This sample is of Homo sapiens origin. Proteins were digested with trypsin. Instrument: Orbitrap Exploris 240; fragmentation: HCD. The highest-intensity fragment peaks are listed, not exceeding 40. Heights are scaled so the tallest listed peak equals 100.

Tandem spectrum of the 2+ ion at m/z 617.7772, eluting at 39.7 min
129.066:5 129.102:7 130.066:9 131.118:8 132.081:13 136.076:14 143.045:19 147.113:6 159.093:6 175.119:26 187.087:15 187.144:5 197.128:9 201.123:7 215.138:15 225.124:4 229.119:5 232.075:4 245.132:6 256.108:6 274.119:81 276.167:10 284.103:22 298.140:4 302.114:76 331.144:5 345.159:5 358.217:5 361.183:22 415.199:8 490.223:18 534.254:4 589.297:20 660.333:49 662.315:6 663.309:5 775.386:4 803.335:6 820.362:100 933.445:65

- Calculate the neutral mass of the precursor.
  Take the m/z, subtract 1.00728, multiply what remains by 2, and you get 1233.540 Da.

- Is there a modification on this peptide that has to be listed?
  Yes, the following: carbamidomethylation on C4.

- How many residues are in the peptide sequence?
  It has 10 residues.

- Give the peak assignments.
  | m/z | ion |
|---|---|
| 175.119 | y1 |
| 361.183 | y3 |
| 490.223 | y4 |
| 589.297 | y5 |
| 660.333 | y6 |
| 820.362 | y7 |
| 933.445 | y8 |
| 302.114 | b2 |
| 415.199 | b3 |
| 803.335 | y7-NH3 |
| 284.103 | b2-H2O |
| 274.119 | a2 |
| 201.123 | internal-VE-CO |
| 229.119 | internal-VE |
| 232.075 | internal-C[Carbamidomethyl]A |
| 331.144 | internal-C[Carbamidomethyl]AV |
| 345.159 | internal-LC[Carbamidomethyl]A |
| 159.093 | immonium W |

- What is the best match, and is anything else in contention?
  DWLC[Carbamidomethyl]AVEGER
Probability: 99%

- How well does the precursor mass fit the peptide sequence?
  The calculated m/z is 617.7797, so the error is -4.0 ppm.

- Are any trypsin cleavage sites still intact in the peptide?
  None were missed.

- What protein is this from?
  Kinesin-like protein KIF7 (KIF7, Q2M1P5), residues 442 to 451.

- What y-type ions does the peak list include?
  y1, y3, y4, y5, y6, y7 and y8.